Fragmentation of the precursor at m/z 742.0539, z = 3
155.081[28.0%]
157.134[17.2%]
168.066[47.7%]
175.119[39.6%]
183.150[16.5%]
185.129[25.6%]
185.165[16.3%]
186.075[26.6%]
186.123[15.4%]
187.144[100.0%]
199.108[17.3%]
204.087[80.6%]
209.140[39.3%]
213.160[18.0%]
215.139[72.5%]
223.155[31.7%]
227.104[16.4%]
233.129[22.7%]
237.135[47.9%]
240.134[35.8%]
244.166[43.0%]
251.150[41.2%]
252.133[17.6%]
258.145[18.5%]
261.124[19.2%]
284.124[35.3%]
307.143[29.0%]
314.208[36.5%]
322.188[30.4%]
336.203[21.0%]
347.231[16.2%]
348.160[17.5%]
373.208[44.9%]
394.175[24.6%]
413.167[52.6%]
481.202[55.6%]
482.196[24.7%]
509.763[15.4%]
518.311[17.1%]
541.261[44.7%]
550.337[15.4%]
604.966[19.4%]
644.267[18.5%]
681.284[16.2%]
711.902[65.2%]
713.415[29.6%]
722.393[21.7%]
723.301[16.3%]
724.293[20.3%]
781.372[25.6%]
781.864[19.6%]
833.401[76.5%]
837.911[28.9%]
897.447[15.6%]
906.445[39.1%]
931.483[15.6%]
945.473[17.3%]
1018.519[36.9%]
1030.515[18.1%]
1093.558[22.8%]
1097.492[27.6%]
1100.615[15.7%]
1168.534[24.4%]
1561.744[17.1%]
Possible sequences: {"TIVVHLAEDDLGKGGNEESLK": "90%"}
Modified residues: none
Elemental formula: C95H158N26O35
Calculated monoisotopic mass: 2223.1383 Da
Mass error: +0.7 ppm
Share of listed intensity explained: 30%
Cleavages seen: 9 of 20
Precursor neutral mass: 2223.140 Da
Fragment annotation:
y3: 347.231
y8: 833.401
y10: 1018.519
y10^2: 509.763
y15: 1561.744
y15^2: 781.372
y16^2: 837.911
y17^2: 906.445
b2: 215.139
b3: 314.208
b5: 550.337
b10: 1093.558
y17-H2O^2: 897.447
b20-H2O^2: 1030.515
a2: 187.144
int HLA: 322.188
int VVH: 336.203

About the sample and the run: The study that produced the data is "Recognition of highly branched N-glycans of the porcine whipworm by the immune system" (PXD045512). Sample organism: Trichuris suis. SDS-PAGE band excised, reduced, alkylated, in-gel trypsin digestion; nano-LC on Acclaim PepMap C18 (25 cm) with acetonitrile/formic acid gradient; Q Exactive HF Orbitrap, positive mode, top-10 HCD data-dependent acquisition. Digestion: trypsin.